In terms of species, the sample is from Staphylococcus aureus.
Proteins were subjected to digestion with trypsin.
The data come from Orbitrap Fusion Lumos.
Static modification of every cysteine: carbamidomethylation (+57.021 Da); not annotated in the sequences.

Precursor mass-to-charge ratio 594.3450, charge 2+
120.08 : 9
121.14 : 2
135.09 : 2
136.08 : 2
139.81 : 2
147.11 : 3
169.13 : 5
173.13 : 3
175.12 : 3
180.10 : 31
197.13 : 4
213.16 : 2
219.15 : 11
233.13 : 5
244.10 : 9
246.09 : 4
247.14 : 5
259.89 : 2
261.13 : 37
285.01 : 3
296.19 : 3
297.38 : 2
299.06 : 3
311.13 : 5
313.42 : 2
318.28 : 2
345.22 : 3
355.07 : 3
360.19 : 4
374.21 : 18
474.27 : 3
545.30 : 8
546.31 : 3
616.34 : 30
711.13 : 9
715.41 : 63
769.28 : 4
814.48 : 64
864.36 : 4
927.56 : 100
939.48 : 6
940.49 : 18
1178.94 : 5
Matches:
- LM[Oxidation]IVVAAEVAR (prob. 99%)
Formula: C52H94N14O15S
Theoretical neutral mass: 1186.6744 Da
Error: +0.9 ppm
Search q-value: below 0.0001
From protein: Urease subunit gamma (ureA, P67718)
Location: 11-21
Organism: Staphylococcus aureus
Neutral mass: 1186.675 Da
Residues the ladder does not order: L1-M2, V9-A10
Identified fragments:
m/z 175.12: y1
m/z 345.22: y3
m/z 474.27: y4
m/z 545.30: y5
m/z 616.34: y6
m/z 715.41: y7
m/z 814.48: y8
m/z 927.56: y9
m/z 261.13: b2
m/z 374.21: b3
m/z 197.13: b2-CH4SO
m/z 233.13: a2
m/z 213.16: internal IV